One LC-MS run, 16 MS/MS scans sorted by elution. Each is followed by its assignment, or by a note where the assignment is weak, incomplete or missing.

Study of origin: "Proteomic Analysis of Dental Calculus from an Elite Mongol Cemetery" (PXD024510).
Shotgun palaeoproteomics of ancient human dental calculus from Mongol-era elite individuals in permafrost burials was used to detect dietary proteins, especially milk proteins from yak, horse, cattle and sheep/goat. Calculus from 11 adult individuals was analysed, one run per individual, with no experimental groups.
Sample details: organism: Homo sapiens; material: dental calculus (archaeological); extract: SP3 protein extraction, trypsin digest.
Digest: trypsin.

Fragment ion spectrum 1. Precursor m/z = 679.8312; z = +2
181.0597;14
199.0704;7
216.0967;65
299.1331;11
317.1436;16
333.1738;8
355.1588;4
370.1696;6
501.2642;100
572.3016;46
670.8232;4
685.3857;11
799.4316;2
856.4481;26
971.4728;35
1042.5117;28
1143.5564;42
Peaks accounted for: 333.17 y3, 501.26 y5, 572.30 y6, 685.39 y7, 799.43 y8, 856.45 y9, 971.47 y10, 1042.51 y11, 1143.56 y12, 216.10 b2, 317.14 b3, 199.07 b2-NH3, 299.13 b3-H2O, 370.17 b4-H2O, 670.82 prec-H2O²⁺, 355.16 int. PAGE
Candidate: SQTADGNIAPAGEK
P(correct): 0.99

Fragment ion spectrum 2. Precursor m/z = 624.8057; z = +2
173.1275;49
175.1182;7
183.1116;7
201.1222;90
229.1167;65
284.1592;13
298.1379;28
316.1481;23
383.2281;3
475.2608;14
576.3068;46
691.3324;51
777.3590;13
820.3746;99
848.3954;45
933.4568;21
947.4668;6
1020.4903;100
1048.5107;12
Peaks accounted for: 175.12 y1, 475.26 y5, 576.31 y6, 691.33 y7, 820.37 y8, 933.46 y9, 1020.49 y10, 229.12 b2, 316.15 b3, 298.14 b3-H2O, 201.12 a2
Candidate: VESIEDTGSGVR
P(correct): 0.99

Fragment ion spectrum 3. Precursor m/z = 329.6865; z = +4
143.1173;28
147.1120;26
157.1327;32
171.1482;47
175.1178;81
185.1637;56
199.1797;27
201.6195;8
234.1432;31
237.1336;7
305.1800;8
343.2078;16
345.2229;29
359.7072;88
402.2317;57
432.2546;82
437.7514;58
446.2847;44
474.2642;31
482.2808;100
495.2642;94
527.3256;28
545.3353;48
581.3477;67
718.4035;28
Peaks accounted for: 175.12 y1, 345.22 y3, 482.28 y4, 581.35 y5, 718.40 y6, 359.71 y6²⁺, 437.75 y8²⁺, 495.26 y9²⁺, 237.13 int. VH
Candidate: GAVVDGVHVHAVR
P(correct): 0.99

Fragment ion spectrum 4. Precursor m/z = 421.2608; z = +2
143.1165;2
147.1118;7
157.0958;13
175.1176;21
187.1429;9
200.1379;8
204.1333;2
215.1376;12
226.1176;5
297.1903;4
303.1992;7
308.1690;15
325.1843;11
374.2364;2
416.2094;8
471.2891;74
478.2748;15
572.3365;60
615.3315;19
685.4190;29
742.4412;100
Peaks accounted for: 147.11 y1, 303.20 y3, 374.24 y4, 471.29 y5, 572.34 y6, 685.42 y7, 742.44 y8, 157.10 b2, 187.14 int. IT-CO, 215.14 int. IT, 226.12 int. PAG, 325.18 int. PAGV
Candidate: VGITPAGVK
P(correct): 0.99

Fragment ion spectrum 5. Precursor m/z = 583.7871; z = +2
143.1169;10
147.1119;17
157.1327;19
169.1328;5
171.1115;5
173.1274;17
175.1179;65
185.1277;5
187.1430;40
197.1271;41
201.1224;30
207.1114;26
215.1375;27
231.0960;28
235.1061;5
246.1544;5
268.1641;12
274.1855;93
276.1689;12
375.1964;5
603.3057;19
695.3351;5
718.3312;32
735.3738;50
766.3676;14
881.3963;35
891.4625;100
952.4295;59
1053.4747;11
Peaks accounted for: 175.12 y1, 246.15 y2, 375.20 y3, 603.31 y5, 718.33 y6, 881.40 y7, 952.43 y8, 1053.47 y9, 215.14 b2, 197.13 b2-H2O, 268.16 b3-H2O, 187.14 a2, 207.11 int. AY-CO, 235.11 int. AY
Candidate: LTAYDLDEAR
P(correct): 0.99

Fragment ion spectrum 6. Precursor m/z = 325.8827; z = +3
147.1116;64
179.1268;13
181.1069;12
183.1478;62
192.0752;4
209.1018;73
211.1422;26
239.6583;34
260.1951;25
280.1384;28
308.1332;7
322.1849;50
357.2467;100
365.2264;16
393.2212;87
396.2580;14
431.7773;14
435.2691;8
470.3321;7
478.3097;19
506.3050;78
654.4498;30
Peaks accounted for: 147.11 y1, 260.20 y2, 357.25 y3, 179.13 y3²⁺, 470.33 y4, 654.45 y6, 396.26 y7²⁺, 431.78 y8²⁺, 322.18 b3, 393.22 b4, 506.31 b5, 365.23 a4, 478.31 a5, 181.11 int. AH-CO, 183.15 int. LP-CO, 209.10 int. AH, 211.14 int. LP, 280.14 int. AHA, 435.27 int. HAIL
Candidate: IAHAILPIK
P(correct): 0.50
Other possibilities: IAHALLPIK, 0.50

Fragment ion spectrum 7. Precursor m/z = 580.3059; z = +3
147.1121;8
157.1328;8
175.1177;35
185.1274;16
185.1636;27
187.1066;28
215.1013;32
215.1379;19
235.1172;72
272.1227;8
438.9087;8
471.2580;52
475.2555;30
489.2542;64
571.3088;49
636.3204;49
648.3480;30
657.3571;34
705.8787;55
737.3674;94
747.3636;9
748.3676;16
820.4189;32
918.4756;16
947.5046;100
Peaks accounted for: 175.12 y1, 489.25 y3, 636.32 y4, 737.37 y5, 947.50 y7, 657.36 y10²⁺, 705.88 y11²⁺, 820.42 y13²⁺, 215.10 b2, 648.35 y10-H2O²⁺, 187.11 a2, 215.14 int. LT, 235.12 int. PH
Candidate: VDNPHTKPLTFWQR
P(correct): 0.99

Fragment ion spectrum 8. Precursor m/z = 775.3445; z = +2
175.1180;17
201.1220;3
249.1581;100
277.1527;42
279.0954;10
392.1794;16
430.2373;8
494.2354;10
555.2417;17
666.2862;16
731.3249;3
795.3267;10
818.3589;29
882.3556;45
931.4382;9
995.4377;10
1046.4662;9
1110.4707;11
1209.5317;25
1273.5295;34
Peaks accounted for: 175.12 y1, 494.24 y4, 666.29 y6, 795.33 y7, 882.36 y8, 995.44 y9, 1110.47 y10, 1273.53 y11, 277.15 b2, 555.24 b4, 430.24 y4-CH4SO, 731.32 y7-CH4SO, 818.36 y8-CH4SO, 931.44 y9-CH4SO, 1046.47 y10-CH4SO, 1209.53 y11-CH4SO, 249.16 a2, 201.12 int. LS, 279.10 int. YD, 392.18 int. IYD
Candidate: YIYDLSEGDATM[Oxidation]R
P(correct): 0.99

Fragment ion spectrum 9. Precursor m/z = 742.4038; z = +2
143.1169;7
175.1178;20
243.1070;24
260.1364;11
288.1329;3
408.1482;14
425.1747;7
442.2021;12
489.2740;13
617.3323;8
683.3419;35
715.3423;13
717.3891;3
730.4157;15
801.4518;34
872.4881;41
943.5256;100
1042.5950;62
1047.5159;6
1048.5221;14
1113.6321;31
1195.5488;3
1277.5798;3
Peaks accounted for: 175.12 y1, 489.27 y5, 617.33 y6, 730.42 y7, 801.45 y8, 872.49 y9, 943.53 y10, 1042.60 y11, 1113.63 y12, 243.11 b3, 442.20 b5, 683.34 b8, 425.17 b5-NH3
Candidate: GANQAVAAALQGASVR
P(correct): 0.99

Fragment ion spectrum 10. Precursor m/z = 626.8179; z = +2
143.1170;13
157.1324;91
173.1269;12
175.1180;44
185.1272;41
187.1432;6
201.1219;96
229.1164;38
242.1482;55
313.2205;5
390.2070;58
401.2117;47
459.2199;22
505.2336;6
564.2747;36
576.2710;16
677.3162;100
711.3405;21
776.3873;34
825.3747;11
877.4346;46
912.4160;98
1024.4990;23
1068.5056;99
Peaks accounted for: 175.12 y1, 401.21 y3, 564.27 y4, 711.34 y5, 912.42 y7, 1068.51 y9, 185.13 b2, 242.15 b3, 157.13 a2
Candidate: AIGVSNFYPER
P(correct): 0.99

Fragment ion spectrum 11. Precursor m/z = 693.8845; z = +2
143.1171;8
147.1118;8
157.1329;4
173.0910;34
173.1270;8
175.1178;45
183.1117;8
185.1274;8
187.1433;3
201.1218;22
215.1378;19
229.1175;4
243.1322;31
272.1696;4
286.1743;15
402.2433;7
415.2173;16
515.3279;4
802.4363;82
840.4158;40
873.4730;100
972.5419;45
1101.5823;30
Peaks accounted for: 175.12 y1, 402.24 y4, 515.33 y5, 802.44 y8, 873.47 y9, 972.54 y10, 1101.58 y11, 173.09 b2, 286.17 b3, 415.22 b4, 157.13 int. AI-CO, 185.13 int. AI, 201.12 int. EV-CO, 215.14 int. IE-CO, 229.12 int. EV, 243.13 int. IE
Candidate: TAIEVAGTELGAVR
P(correct): 0.99

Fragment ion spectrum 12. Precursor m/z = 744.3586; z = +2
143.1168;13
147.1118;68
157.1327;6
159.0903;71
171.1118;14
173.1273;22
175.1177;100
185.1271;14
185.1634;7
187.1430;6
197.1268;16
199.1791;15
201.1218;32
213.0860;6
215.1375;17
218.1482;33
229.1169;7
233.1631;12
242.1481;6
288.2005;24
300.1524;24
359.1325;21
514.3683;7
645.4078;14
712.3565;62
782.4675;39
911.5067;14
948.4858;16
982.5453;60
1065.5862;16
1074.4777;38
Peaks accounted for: 175.12 y1, 288.20 y2, 514.37 y4, 645.41 y5, 782.47 y6, 911.51 y7, 982.55 y8, 359.13 b3, 1065.59 y9-CH4SO, 712.36 prec-CH4SO²⁺, 159.09 W immonium
Candidate: DGWM[Oxidation]AEHMLILR
P(correct): 0.99

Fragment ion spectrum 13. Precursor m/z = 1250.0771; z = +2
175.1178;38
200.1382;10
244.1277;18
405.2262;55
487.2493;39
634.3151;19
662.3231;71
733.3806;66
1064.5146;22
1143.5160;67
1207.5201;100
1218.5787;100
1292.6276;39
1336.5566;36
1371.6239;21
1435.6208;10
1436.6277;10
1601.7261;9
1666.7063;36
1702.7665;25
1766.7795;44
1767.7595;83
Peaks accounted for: 175.12 y1, 405.23 y3, 662.32 y6, 1207.52 y10, 1336.56 y11, 1435.62 y12, 1766.78 y15, 244.13 b3, 487.25 b5, 634.32 b6, 733.38 b7, 1064.51 b10, 1292.63 b12, 1143.52 y10-CH4SO, 1371.62 y12-CH4SO, 1702.77 y15-CH4SO, 200.14 int. AK, 1436.63 y12+i
Candidate: TAAKDFVTTEVEPM[Oxidation]WDAADVMR
P(correct): 0.90

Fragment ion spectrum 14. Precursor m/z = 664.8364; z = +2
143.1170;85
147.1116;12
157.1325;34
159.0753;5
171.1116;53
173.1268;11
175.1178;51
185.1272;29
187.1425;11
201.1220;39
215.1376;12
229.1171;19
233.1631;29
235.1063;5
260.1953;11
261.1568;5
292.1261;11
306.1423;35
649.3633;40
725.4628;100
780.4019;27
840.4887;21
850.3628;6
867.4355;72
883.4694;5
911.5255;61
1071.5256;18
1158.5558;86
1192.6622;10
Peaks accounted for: 147.11 y1, 260.20 y2, 649.36 y7, 780.40 y8, 867.44 y9, 1071.53 y11, 1158.56 y12, 171.11 b2, 143.12 a2, 157.13 int. AL-CO, 185.13 int. AL, 235.11 int. FS, 292.13 int. SGF
Candidate: AVSGFSMGGFGALK
P(correct): 0.99

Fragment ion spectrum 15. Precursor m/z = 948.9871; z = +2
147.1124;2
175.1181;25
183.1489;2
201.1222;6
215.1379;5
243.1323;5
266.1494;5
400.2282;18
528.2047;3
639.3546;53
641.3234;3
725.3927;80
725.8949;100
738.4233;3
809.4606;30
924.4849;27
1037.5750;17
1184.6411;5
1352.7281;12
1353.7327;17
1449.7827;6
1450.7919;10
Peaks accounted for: 175.12 y1, 400.23 y4, 639.35 y7, 738.42 y8, 809.46 y9, 924.48 y10, 1037.58 y11, 1184.64 y12, 1352.73 y14, 1449.78 y15, 725.39 y15²⁺, 528.20 b5-NH3, 266.15 int. PPA, 641.32 int. PPAFLD, 725.89 y15²⁺+i, 1353.73 y14+i, 1450.79 y15+i
Candidate: EGFNPPAFLDAVPAAPAGR
P(correct): 0.99

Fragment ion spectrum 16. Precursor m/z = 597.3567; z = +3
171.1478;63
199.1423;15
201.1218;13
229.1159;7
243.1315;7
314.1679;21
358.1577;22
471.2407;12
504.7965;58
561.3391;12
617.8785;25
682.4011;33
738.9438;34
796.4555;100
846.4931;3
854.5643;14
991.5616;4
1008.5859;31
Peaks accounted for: 1008.59 y9, 504.80 y9²⁺, 561.34 y10²⁺, 617.88 y11²⁺, 682.40 y12²⁺, 738.94 y13²⁺, 796.46 y14²⁺, 199.14 b2, 314.17 b3, 991.56 y9-NH3, 171.15 a2, 201.12 int. DL-CO, 229.12 int. DL, 243.13 int. LE, 358.16 int. DLE, 471.24 int. DLEL
Candidate: VVDLELIPLAELGRPR
P(correct): 0.90